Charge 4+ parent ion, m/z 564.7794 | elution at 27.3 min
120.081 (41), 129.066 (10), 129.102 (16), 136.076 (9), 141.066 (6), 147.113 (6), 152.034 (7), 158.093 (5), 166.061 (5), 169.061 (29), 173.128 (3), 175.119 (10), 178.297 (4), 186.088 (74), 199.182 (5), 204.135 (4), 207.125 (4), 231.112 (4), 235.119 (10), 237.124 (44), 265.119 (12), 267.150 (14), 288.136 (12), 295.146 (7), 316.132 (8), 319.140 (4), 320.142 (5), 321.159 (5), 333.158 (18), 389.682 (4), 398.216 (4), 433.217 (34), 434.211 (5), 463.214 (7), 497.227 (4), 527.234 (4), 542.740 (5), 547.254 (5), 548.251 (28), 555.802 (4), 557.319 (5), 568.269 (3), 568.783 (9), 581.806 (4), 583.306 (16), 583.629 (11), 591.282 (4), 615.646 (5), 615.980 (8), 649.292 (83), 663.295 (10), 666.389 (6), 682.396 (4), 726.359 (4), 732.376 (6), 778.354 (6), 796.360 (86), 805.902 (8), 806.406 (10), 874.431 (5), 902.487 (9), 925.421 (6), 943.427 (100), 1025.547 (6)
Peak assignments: {"120.081": "immonium F", "129.102": "y1-H2O", "136.076": "immonium Y", "147.113": "y1", "204.135": "y2", "237.124": "a2", "265.119": "b2", "398.216": "y4", "581.806": "y11++", "615.646": "y17+++", "615.980": "y17+++ 13C", "682.396": "y6", "732.376": "y14++", "805.902": "y15++", "806.406": "y15++ 13C", "874.431": "y16++", "1025.547": "y10"}
Shortlist:
1. TYFPHFDVSHGSAQVK(+57.02)GHGK, 70%
2. anything else, 30%
Measured neutral mass: 2255.088 Da

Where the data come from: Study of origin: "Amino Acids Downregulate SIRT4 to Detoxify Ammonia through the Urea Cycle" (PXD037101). Origin (species): Mus musculus. Conditions of this sample: material: liver; extract: carbamyl-lysine peptide immunoenrichment. The proteins underwent trypsin digestion. Acquired on Orbitrap Fusion Lumos with HCD.